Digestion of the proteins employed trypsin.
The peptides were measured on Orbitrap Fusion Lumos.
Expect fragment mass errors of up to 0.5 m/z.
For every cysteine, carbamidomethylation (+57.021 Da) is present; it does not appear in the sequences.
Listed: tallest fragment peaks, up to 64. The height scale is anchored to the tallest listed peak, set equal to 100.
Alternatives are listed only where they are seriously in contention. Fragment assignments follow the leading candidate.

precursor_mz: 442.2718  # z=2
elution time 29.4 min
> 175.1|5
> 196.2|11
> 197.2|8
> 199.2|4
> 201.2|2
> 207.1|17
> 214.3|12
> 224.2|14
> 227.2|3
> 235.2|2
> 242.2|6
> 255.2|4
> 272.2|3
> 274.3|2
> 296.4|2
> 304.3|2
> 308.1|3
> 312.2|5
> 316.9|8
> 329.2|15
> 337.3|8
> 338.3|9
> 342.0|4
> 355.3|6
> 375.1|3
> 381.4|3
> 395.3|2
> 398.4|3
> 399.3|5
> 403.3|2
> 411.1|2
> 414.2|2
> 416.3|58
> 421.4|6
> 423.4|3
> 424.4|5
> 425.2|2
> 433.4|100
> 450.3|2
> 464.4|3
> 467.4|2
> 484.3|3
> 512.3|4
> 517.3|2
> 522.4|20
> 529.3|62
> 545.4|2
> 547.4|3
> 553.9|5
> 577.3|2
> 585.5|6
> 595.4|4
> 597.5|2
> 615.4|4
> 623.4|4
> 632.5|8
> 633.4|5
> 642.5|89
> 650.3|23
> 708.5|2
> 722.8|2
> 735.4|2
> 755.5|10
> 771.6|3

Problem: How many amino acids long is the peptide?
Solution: Length: 8 residues.

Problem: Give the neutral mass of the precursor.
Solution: 882.529 Da, i.e. (m/z − 1.00728) × 2.

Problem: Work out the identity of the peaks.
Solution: 175.1: y1, 272.2: y2, 329.2: y3, 416.3: y4, 529.3: y5, 642.5: y6, 755.5: y7, 242.2: b2, 355.3: b3, 255.2: y2-NH3, 312.2: y3-NH3, 399.3: y4-NH3, 512.3: y5-NH3, 224.2: b2-H2O, 337.3: b3-H2O, 338.3: b3-NH3, 450.3: b4-H2O, 595.4: b6-NH3, 214.3: a2, 433.4: precursor-H2O++

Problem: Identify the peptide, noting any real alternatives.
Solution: QLLLSGPR
Posterior probability: 0.99

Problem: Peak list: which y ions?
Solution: y1, y2, y3, y4, y5, y6 and y7.

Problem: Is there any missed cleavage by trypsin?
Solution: Zero missed sites.

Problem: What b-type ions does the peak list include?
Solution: b2 and b3.

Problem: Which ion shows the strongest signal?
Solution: The ion at m/z 433.4 is precursor-H2O++, corresponding to the whole peptide after loss of water.